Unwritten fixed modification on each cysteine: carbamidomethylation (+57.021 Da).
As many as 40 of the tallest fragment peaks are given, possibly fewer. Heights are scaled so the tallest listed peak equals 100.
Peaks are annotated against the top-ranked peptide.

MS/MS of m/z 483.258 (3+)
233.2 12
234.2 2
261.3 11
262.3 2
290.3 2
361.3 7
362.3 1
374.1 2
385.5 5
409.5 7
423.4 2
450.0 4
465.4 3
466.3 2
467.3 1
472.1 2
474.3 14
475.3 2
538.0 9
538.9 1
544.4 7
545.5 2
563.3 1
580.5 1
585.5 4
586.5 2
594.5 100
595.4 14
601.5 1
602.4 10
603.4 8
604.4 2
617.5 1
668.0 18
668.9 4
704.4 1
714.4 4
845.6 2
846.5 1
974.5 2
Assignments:
m/z 361.3: y3
m/z 474.3: y4
m/z 538.0: y9 2+
m/z 594.5: y10 2+
m/z 668.0: y11 2+
m/z 261.3: b2
m/z 714.4: b6
m/z 845.6: b7
m/z 974.5: b8
m/z 544.4: b9 2+
m/z 233.2: a2
m/z 362.3: y3 13C
m/z 475.3: y4 13C
m/z 846.5: b7 13C
Best match: IFIKDPMELADR - 99%
Calculated monoisotopic mass: 1446.7541 Da; Intensity explained: 69%; Bond coverage: 7 of 11; Observed mass: 1446.752 Da; Order not fixed by the main ion series: K4-P6, A10-R12

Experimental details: Biological source: Magallana gigas. Gill mitochondria isolated; total proteins separated by 1D PAGE and in-gel trypsin digested (LTQ Orbitrap Classic), or phosphoproteins enriched with Pro-Q Diamond, short 1D PAGE cleanup, in-gel digestion, StageTips; C18 nanoLC, data-dependent CID MS/MS on LTQ Orbitrap Velos. Experimental condition: material: gill mitochondria; extract: phosphoprotein-enriched mitochondrial proteins. Proteins were subjected to digestion with trypsin. Fragments were measured at unit resolution, so match them within 0.5 m/z.